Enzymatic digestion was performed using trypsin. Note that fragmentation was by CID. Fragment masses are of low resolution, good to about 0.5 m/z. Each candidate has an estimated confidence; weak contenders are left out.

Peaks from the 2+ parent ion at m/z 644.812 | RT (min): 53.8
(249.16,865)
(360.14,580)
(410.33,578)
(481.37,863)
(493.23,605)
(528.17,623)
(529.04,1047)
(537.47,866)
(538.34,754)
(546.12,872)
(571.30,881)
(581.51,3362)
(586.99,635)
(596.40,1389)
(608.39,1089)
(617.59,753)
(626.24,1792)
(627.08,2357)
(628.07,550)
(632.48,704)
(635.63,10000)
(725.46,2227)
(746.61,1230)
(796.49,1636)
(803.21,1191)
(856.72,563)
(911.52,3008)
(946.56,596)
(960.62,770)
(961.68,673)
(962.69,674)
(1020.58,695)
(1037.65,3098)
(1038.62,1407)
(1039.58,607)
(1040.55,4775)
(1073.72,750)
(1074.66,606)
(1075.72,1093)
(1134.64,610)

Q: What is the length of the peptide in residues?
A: Its length is 12 residues.

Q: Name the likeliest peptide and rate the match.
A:
- FTEDAEDAGVVK[Label:13C(6)15N(2)]: confident

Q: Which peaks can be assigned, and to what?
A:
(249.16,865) b2
(360.14,580) b3-H2O
(410.33,578) y4
(481.37,863) y5
(493.23,605) b4
(528.17,623) ?
(529.04,1047) ?
(537.47,866) ?
(538.34,754) ?
(546.12,872) b5-H2O
(571.30,881) y11++
(581.51,3362) ?
(586.99,635) ?
(596.40,1389) y6
(608.39,1089) ?
(617.59,753) ?
(626.24,1792) ?
(627.08,2357) ?
(628.07,550) ?
(632.48,704) ?
(635.63,10000) parent-H2O++
(725.46,2227) y7
(746.61,1230) ?
(796.49,1636) y8
(803.21,1191) ?
(856.72,563) ?
(911.52,3008) y9
(946.56,596) ?
(960.62,770) ?
(961.68,673) ?
(962.69,674) ?
(1020.58,695) ?
(1037.65,3098) ?
(1038.62,1407) ?
(1039.58,607) ?
(1040.55,4775) y10
(1073.72,750) ?
(1074.66,606) ?
(1075.72,1093) ?
(1134.64,610) b11

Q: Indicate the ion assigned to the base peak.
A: The annotation at m/z 635.63 is parent-H2O++, which stands for the whole peptide after loss of water.

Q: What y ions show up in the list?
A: y4, y5, y6, y7, y8, y9, y10 and y11.

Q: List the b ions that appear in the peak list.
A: b2, b4 and b11.